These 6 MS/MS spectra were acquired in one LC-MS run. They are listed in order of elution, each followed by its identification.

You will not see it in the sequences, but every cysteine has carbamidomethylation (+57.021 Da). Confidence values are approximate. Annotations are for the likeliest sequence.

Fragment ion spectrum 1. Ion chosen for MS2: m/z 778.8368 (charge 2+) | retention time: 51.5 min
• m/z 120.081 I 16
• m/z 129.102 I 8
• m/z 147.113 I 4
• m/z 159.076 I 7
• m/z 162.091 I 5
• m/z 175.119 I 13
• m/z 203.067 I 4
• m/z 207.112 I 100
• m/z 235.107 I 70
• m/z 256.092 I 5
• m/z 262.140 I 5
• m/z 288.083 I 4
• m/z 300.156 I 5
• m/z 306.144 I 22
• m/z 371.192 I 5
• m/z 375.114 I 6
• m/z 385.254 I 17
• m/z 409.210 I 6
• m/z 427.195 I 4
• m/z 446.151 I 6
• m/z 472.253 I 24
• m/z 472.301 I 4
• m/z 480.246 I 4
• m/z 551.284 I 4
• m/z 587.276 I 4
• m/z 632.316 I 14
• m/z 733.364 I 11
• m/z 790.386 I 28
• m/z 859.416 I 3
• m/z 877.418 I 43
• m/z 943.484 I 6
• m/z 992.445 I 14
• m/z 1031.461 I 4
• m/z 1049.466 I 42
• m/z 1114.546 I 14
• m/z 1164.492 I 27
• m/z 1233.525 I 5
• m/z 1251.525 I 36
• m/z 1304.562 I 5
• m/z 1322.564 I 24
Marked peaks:
120.081,imm. F
159.076,internal AS
175.119,y(1)+
203.067,internal SD
207.112,a(2)+
235.107,b(2)+
288.083,internal DGD
306.144,b(3)+
375.114,internal SDGD
385.254,y(3)+
632.316,y(5)+
733.364,y(6)+
790.386,y(7)+
877.418,y(8)+
992.445,y(9)+
1031.461,y(10)-H2O+
1049.466,y(10)+
1164.492,y(11)+
1233.525,y(12)-H2O+
1251.525,y(12)+
1304.562,y(13)-H2O+
1322.564,y(13)+
Possible identities: {"SFASDGDSGTCSPLR": "99%"}
Calculated monoisotopic mass: 1555.6573 Da
Source protein: Alpha-adducin (Add1, Q9QYC0)

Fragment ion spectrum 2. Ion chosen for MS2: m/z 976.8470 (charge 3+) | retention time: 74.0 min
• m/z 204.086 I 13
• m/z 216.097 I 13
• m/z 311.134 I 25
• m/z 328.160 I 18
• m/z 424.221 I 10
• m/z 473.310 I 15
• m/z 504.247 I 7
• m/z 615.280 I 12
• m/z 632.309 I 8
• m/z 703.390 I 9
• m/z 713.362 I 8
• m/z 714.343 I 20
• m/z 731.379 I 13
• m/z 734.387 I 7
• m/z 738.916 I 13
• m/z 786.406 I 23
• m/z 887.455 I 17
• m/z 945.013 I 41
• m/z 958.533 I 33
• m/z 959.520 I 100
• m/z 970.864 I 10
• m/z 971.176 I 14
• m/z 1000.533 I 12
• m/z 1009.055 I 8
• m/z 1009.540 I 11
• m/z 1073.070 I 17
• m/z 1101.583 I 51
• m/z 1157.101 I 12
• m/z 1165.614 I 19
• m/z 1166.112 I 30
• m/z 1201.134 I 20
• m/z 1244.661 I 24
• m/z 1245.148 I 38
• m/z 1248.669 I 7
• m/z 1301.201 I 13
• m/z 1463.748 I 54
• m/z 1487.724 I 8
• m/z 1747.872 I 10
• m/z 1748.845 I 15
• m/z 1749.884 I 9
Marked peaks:
311.134,b(3)-NH3+
328.160,b(3)+
424.221,b(4)-NH3+
703.390,y(13)++
738.916,y(14)++
945.013,y(18)++
971.176,precursor-NH3+++
1000.533,y(19)-NH3++
1009.055,y(19)++
1073.070,y(21)++
1101.583,y(22)++
1157.101,y(23)-NH3++
1165.614,y(23)++
1166.112,y(23)++ iso1
1201.134,y(24)++
1244.661,y(25)++
1301.201,y(26)++
Possible identities: {"QAQLSAQGGAQPSVEAPAPPRPTATQLTR": "90%"}
Calculated monoisotopic mass: 2927.5213 Da
Source protein: Mitochondrial glutamate carrier 1 (Slc25a22, Q9D6M3)

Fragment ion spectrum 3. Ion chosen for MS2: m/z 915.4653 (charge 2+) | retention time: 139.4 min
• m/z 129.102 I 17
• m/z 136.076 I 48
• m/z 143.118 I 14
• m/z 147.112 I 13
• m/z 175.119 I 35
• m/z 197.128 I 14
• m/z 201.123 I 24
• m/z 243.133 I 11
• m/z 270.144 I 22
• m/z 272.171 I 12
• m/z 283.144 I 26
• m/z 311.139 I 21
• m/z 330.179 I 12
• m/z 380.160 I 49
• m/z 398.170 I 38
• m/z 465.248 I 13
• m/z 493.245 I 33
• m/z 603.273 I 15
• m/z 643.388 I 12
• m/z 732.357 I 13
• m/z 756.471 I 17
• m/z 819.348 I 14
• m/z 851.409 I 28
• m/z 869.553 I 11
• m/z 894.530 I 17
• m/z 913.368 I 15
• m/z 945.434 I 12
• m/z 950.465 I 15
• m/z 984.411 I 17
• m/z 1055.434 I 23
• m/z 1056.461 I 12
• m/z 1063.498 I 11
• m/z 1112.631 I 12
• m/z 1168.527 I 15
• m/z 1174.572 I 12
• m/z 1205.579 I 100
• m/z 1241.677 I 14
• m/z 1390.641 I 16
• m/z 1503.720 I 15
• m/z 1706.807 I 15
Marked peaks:
129.102,y(1)-H2O+
136.076,imm. Y
147.112,y(1)+
201.123,internal SL
283.144,a(2)+
311.139,b(2)+
380.160,b(3)-H2O+
398.170,b(3)+
493.245,b(4)-H2O+
732.357,y(6)+
950.465,y(8)+
1205.579,y(11)+
Possible identities: {"YFSLIPTGFADENINK selected as M+1": "90%"}
Calculated monoisotopic mass: 1827.9043 Da
Source protein: Ethanolamine kinase 1 (Etnk1, Q9D4V0)

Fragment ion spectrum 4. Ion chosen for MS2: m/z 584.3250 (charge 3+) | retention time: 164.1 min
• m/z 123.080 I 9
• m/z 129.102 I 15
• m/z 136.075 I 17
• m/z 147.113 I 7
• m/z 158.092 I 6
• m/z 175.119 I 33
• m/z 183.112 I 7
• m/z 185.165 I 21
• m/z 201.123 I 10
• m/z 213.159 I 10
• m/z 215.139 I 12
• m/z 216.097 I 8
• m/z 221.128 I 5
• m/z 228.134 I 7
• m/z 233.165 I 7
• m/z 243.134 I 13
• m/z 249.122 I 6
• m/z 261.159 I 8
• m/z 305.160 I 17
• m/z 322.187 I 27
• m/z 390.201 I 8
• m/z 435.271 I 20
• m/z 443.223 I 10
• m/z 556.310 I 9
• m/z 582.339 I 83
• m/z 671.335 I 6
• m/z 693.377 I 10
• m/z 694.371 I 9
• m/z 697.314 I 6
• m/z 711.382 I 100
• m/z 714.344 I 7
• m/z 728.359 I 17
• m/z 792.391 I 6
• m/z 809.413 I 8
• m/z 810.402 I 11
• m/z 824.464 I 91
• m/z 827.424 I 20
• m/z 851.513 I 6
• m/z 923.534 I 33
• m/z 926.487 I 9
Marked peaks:
158.092,y(1)-NH3+
175.119,y(1)+
183.112,b(2)-H2O+
185.165,internal VI-CO
201.123,b(2)+
213.159,internal VI
215.139,internal IE-CO
216.097,internal SQ
228.134,internal NL
233.165,internal FL-CO
243.134,internal IE
261.159,internal FL
305.160,y(2)-NH3+
322.187,y(2)+
390.201,internal IEF
435.271,y(3)+
443.223,b(4)+
556.310,b(5)+
582.339,y(4)+
671.335,b(6)+
693.377,y(5)-H2O+
711.382,y(5)+
728.359,b(7)+
809.413,b(8)-H2O+
810.402,b(8)-NH3+
824.464,y(6)+
827.424,b(8)+
923.534,y(7)+
926.487,b(9)+
Possible identities: {"LSQNLDGVVIEFLFR selected as M+1": "99%"}
Calculated monoisotopic mass: 1748.9461 Da
Source protein: Protein EFR3 homolog B (Efr3b, Q6ZQ18)

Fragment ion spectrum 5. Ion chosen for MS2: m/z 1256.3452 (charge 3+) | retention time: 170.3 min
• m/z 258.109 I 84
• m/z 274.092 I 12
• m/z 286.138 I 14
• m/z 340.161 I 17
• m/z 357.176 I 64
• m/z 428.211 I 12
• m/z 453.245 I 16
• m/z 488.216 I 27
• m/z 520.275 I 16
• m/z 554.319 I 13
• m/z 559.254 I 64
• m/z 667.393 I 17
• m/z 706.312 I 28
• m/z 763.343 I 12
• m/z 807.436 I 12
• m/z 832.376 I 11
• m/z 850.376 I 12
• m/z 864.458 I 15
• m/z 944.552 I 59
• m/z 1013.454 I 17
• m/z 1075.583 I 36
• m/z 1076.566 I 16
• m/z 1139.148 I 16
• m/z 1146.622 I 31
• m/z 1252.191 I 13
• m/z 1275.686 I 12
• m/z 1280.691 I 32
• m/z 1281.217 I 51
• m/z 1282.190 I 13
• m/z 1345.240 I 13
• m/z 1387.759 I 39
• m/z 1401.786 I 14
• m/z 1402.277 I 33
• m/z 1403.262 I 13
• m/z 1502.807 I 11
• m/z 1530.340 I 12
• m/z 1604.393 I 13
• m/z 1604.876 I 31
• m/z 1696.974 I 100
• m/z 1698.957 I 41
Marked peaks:
258.109,b(3)+
340.161,internal PNQ
357.176,b(4)+
453.245,internal PNQL
488.216,b(5)+
520.275,y(4)+
554.319,internal PTLIE
559.254,b(6)+
706.312,b(7)+
763.343,b(8)+
832.376,b(9)-H2O+
850.376,b(9)+
944.552,y(8)+
1075.583,y(9)+
1076.566,b(11)+
1139.148,y(20)++
1146.622,y(10)+
1252.191,y(22)++
1280.691,y(23)++
1345.240,y(24)++
1387.759,y(12)+
1401.786,y(25)++
1402.277,y(25)++ iso1
1530.340,y(28)++
1696.974,y(15)+
Possible identities: {"DAAVMAFGSILEGPEPNQLKPLVIQAMPTLIELMK selected as M+2": "99%"}
Calculated monoisotopic mass: 3763.9966 Da
Source protein: Importin subunit beta-1 (Kpnb1, P70168)

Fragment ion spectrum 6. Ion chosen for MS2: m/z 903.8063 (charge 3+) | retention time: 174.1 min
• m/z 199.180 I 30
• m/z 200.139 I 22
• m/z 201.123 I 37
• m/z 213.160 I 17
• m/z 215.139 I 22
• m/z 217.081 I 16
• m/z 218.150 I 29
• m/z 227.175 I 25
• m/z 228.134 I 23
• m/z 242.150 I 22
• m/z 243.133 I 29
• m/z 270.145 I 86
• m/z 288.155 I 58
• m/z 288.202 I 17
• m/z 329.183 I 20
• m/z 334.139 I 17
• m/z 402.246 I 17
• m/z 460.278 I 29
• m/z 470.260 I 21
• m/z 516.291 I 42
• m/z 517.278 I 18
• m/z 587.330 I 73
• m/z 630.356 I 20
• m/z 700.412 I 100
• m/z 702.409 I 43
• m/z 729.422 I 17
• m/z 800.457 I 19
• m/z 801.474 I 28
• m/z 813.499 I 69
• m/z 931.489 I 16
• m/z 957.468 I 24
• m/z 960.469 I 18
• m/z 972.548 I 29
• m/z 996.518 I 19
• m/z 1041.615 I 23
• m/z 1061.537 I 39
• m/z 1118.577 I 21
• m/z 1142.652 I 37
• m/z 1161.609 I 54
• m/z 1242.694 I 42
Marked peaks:
199.180,internal IL-CO
200.139,y(2)-H2O+
201.123,y(2)-NH3+
213.160,internal LV
215.139,internal EI-CO
218.150,y(2)+
227.175,internal IL
242.150,internal QL
243.133,internal EI
270.145,b(3)-H2O+
288.155,b(3)+
329.183,y(3)-H2O+
460.278,y(4)+
470.260,internal EQLV
587.330,b(6)+
702.409,y(6)+
801.474,y(7)+
931.489,y(16)++
1061.537,y(18)++
1161.609,y(20)++
1242.694,y(11)+
Possible identities: {"SSLVSLMETFNEKAEQLVEILEAK selected as M+1": "90%"}
Calculated monoisotopic mass: 2707.3990 Da
Source protein: Cholesterol 24-hydroxylase (Cyp46a1, Q9WVK8)

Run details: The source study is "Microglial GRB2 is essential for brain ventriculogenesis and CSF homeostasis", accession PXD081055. The origin of the sample is Mus musculus. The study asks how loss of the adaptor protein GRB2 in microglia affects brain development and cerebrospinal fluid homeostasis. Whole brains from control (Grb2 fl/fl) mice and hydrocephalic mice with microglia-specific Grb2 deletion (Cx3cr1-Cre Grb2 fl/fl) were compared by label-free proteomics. Conditions of this sample: material: whole brain; genotype: wild type (Grb2 fl/fl control). The peptides come from proteins digested with trypsin. Data were collected with HCD fragmentation on Q Exactive Plus.